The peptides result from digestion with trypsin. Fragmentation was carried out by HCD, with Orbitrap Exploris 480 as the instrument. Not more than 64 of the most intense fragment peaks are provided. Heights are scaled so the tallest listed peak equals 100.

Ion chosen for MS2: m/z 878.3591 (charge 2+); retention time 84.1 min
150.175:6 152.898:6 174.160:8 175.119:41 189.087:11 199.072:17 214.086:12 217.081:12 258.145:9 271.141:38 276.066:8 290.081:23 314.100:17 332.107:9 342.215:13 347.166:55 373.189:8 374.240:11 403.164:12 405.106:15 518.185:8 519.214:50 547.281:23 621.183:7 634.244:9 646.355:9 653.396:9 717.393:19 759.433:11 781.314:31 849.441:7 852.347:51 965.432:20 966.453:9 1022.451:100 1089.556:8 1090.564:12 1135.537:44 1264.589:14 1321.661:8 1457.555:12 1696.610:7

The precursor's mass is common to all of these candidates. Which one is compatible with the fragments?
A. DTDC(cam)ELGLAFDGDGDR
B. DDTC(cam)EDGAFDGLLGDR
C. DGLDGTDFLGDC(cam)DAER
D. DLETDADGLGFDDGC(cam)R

Choice A, DTDC(cam)ELGLAFDGDGDR.

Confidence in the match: very strong
Explained peaks: 175.119 y1 | 347.166 y3 | 519.214 y5 | 634.244 y6 | 781.314 y7 | 852.347 y8 | 965.432 y9 | 1022.451 y10 | 1135.537 y11 | 1264.589 y12 | 217.081 b2 | 332.107 b3 | 621.183 b5 | 199.072 b2-H2O | 314.100 b3-H2O | 189.087 a2 | 276.066 DC(cam) internal | 290.081 C(cam)E internal | 403.164 C(cam)EL internal | 405.106 DC(cam)E internal
Likely interfering peptide: VGNVFM(ox)IGSDPM(ox)VVQK (2+, m/z 876.94): 271.141 b3 | 374.240 y3 | 717.393 y6 | 1089.556 y10